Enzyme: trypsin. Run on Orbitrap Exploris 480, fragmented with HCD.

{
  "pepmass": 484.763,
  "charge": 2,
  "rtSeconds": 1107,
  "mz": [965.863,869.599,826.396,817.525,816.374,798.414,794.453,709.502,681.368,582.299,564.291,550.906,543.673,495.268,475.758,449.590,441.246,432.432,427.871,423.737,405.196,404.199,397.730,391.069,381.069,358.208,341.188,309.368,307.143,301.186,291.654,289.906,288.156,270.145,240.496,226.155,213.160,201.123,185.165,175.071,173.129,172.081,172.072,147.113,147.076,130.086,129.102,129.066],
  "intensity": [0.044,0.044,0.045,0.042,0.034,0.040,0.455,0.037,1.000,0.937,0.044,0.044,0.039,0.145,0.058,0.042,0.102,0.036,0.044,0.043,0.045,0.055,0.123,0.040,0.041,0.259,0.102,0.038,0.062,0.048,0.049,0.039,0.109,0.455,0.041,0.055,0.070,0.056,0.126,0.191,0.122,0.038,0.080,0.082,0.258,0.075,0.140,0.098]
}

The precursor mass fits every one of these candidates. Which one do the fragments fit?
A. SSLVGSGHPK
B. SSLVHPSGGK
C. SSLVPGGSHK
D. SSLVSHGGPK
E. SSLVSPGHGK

D

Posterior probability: 99%
Matched peaks: y7 = 681.368, y6 = 582.299, b3-H2O = 270.145, y8 = 794.453, y4 = 358.208, a2 = 147.076, b2 = 175.071, y5 = 495.268, y1-H2O = 129.102, int. LV-CO = 185.165, y8²⁺ = 397.730, int. SL-CO = 173.129, b3 = 288.156, y7²⁺ = 341.188, y9²⁺ = 441.246, y1 = 147.113, y1-NH3 = 130.086, int. LV = 213.160, precursor-H2O²⁺ = 475.758, int. SL = 201.123, y2-H2O = 226.155, y6²⁺ = 291.654, y3 = 301.186, y6-H2O = 564.291